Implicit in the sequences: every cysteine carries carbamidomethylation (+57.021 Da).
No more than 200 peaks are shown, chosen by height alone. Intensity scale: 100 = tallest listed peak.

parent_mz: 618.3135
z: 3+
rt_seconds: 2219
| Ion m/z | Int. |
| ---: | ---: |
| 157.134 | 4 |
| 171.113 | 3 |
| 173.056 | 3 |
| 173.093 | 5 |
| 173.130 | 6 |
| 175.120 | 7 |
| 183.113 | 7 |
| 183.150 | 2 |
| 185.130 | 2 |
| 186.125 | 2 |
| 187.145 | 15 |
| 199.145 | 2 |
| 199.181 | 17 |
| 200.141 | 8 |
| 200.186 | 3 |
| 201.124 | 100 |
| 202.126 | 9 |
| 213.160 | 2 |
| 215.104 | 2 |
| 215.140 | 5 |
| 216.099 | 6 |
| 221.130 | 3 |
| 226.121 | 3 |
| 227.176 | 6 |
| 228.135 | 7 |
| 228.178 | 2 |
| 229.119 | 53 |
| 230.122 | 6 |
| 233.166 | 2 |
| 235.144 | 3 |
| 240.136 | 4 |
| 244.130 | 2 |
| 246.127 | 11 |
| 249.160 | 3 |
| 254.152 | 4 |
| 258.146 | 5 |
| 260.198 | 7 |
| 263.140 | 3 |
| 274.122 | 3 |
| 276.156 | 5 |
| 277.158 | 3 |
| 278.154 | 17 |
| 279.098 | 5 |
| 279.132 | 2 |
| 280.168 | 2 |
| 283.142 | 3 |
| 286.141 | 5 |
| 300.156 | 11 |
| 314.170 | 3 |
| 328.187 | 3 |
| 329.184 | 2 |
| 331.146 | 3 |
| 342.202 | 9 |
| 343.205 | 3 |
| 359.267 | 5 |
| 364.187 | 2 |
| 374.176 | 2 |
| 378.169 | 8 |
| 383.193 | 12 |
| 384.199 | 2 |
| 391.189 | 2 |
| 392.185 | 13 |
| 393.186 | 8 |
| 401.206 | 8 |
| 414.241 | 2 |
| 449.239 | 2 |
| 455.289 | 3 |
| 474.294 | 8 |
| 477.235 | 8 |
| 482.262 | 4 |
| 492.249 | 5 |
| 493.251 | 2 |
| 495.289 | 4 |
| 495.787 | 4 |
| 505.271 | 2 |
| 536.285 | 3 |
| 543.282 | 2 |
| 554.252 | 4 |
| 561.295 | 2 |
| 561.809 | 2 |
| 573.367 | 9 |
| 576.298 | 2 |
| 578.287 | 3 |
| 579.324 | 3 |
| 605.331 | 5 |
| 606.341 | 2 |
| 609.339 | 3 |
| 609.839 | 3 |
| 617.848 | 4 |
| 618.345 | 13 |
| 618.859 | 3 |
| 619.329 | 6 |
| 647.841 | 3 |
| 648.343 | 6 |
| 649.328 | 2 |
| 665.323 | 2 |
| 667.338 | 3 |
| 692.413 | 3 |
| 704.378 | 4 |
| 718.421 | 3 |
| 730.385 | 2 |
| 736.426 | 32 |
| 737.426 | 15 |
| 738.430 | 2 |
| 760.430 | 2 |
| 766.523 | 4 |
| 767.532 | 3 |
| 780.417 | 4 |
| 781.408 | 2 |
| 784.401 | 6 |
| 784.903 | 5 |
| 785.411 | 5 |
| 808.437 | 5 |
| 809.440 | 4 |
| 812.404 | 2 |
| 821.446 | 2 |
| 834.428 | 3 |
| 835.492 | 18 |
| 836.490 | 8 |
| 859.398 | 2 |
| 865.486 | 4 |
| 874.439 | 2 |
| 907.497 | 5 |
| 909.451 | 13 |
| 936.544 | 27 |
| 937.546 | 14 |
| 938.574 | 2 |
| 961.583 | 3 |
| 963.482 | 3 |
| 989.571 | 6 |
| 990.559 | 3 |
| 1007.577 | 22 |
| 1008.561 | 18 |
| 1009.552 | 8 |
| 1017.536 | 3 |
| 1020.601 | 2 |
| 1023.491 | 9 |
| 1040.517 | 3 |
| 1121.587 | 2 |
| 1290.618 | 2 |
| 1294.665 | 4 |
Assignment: DGICLGEDKFLIVDMK
Match confidence: highly likely, 90%
Calculated mass: 1851.9111 Da | Precursor error: +4.1 ppm | Matched intensity: 8%
Fragment assignments:
  278.154 y2
  492.249 y4
  605.331 y5
  718.421 y6
  865.486 y7
  1294.665 y11
  647.841 y11^2
  704.378 y12^2
  784.401 y13^2
  173.056 b2
  286.141 b3
  258.146 a3
  493.251 y4+i
  784.903 y13^2+i
  785.411 y13^2+2i
Looks chimeric with: DLATVYVDVLK/2 at m/z 618.35, with b2 229.119, y2 260.198, b3 300.156, y3 359.267, b4 401.206, y4 474.294, y6 736.426, y7 835.492, y8 936.544, y9 1007.577

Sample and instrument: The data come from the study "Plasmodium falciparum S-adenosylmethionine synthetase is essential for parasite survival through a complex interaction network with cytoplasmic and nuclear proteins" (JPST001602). The sample: organism: Plasmodium falciparum; strain: NF54; extract: streptavidin pull-down of biotinylated proteins; method: nanoLC-MS/MS Orbitrap Exploris 480 DDA positive mode. Digestion protease: trypsin. Spectra were acquired by HCD fragmentation.